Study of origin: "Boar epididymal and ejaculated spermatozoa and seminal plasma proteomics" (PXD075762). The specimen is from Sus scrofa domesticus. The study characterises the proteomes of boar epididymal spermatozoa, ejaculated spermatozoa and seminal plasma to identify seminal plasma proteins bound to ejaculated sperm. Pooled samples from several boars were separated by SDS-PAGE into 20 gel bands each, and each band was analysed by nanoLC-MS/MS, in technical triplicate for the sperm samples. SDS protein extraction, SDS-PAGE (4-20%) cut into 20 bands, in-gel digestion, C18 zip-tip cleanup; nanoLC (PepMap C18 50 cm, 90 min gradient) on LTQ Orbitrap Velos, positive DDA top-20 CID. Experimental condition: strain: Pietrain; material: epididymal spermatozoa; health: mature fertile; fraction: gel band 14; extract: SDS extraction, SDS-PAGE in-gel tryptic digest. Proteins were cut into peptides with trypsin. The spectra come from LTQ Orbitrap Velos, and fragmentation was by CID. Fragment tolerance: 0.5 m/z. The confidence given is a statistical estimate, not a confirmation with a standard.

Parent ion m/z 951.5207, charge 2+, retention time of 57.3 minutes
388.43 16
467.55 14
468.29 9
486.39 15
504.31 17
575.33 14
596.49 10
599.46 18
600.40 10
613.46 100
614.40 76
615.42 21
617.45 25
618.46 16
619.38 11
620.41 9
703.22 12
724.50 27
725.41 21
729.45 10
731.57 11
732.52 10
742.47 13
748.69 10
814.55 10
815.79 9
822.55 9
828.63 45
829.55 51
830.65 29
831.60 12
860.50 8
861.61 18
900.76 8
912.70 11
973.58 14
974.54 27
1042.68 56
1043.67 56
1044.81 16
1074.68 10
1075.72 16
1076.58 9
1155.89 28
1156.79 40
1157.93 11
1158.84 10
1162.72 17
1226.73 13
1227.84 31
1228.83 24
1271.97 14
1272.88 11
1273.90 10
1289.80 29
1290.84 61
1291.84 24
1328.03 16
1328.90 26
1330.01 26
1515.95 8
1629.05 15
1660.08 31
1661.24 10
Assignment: KDPSFTALLTSQPQIQK (prob. 99%)
PTMs: none | Monoisotopic mass: 1901.0258 Da | Precursor mass error: +0.5 ppm | Intensity explained: 28% | Bonds covered: 9 of 16 | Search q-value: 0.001 | Termini: one end was not made by the enzyme
Peaks accounted for:
388.43 16 y3+
467.55 14 ?
468.29 9 ?
486.39 15 ?
504.31 17 ?
575.33 14 b5+
596.49 10 y5-NH3+
599.46 18 ?
600.40 10 ?
613.46 100 y5+
614.40 76 ?
615.42 21 ?
617.45 25 ?
618.46 16 ?
619.38 11 ?
620.41 9 ?
703.22 12 ?
724.50 27 y6-NH3+
725.41 21 ?
729.45 10 b7-H2O+
731.57 11 ?
732.52 10 ?
742.47 13 ?
748.69 10 ?
814.55 10 b15++
815.79 9 ?
822.55 9 ?
828.63 45 y7+
829.55 51 ?
830.65 29 ?
831.60 12 ?
860.50 8 b8+
861.61 18 ?
900.76 8 ?
912.70 11 ?
973.58 14 b9+
974.54 27 ?
1042.68 56 y9+
1043.67 56 ?
1044.81 16 ?
1074.68 10 b10+
1075.72 16 ?
1076.58 9 ?
1155.89 28 y10+
1156.79 40 ?
1157.93 11 ?
1158.84 10 ?
1162.72 17 ?
1226.73 13 y11+
1227.84 31 ?
1228.83 24 ?
1271.97 14 ?
1272.88 11 ?
1273.90 10 ?
1289.80 29 b12+
1290.84 61 ?
1291.84 24 ?
1328.03 16 ?
1328.90 26 ?
1330.01 26 ?
1515.95 8 ?
1629.05 15 ?
1660.08 31 ?
1661.24 10 ?